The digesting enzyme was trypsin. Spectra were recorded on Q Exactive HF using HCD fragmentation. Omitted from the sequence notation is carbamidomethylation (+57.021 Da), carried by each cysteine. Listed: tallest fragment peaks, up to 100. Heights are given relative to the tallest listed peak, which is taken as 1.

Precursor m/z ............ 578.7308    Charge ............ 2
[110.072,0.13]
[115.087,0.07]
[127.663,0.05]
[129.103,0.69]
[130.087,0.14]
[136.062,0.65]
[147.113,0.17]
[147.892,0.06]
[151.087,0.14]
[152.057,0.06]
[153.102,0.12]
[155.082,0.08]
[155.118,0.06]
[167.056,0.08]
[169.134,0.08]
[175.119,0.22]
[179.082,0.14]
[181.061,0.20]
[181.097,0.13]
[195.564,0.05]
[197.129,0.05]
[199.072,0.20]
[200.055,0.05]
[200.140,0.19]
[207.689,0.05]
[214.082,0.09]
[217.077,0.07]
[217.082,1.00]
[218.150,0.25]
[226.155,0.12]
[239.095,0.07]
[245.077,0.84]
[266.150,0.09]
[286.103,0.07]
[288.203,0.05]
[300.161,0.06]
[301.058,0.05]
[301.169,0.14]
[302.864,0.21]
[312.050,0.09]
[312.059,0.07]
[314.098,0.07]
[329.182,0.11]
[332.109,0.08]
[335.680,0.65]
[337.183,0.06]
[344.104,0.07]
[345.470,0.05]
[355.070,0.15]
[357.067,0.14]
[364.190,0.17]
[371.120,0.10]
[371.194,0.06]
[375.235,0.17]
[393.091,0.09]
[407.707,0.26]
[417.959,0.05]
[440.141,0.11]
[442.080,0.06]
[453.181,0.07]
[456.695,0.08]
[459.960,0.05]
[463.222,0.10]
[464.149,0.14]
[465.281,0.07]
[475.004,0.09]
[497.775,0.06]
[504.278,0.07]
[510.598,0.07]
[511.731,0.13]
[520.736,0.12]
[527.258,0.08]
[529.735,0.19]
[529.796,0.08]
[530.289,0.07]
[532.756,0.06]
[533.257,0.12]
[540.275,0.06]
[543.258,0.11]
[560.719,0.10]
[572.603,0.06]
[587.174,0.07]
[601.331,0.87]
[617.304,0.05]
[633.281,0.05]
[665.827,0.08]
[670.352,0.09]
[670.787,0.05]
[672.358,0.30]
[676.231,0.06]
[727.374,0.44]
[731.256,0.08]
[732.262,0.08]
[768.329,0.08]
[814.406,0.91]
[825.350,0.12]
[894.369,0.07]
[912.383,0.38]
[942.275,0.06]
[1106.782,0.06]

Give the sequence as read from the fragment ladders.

In neutral form, the 2+ precursor at m/z 578.7308 has a mass of 1155.447 Da.

Take water plus a proton (19.018) as the start and read the y series from the C-terminus:
y1 175.119: +156.101 = R
y2 288.203: +113.084 = L/I
y3 375.235: +87.032 = S
y4 504.278: +129.043 = E
y5 601.331: +97.053 = P
y6 768.329: +166.998 = S(+79.97)
y7 825.350: +57.021 = G
y8 912.383: +87.033 = S
Difference between MH+ and the last y ion: 244.07 = possibly D + E, or M(+15.99) + P (order not shown)

The b series goes from the N-terminus, and its starting value is a proton (1.007):
b2 245.077: +244.070 = possibly D + E, or M(+15.99) + P (order not shown)
b3 332.109: +87.032 = S

Combined: {244.070}SGS(+79.97)PESLR. These steps give only the mass of each gap. L stands for leucine or isoleucine, which have the same mass.

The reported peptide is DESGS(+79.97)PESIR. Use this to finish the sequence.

DE accounts for the 244.070 gap (calc. 244.070).
The whole peptide comes to 1155.445 Da, against 1155.447 measured.

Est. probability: 99%
Fragment ions: 175.119 = y1, 217.082 = a2, 245.077 = b2, 288.203 = y2, 301.169 = y5^2, 312.059 = int(SGS(+79.97)), 314.098 = b3-H2O, 332.109 = b3, 335.680 = y6-H3PO4^2, 364.190 = y7-H3PO4^2, 371.120 = b4-H2O, 375.235 = y3, 407.707 = y8-H3PO4^2, 456.695 = y8^2, 504.278 = y4, 601.331 = y5, 670.352 = y6-H3PO4, 727.374 = y7-H3PO4, 768.329 = y6, 814.406 = y8-H3PO4, 825.350 = y7, 894.369 = y8-H2O, 912.383 = y8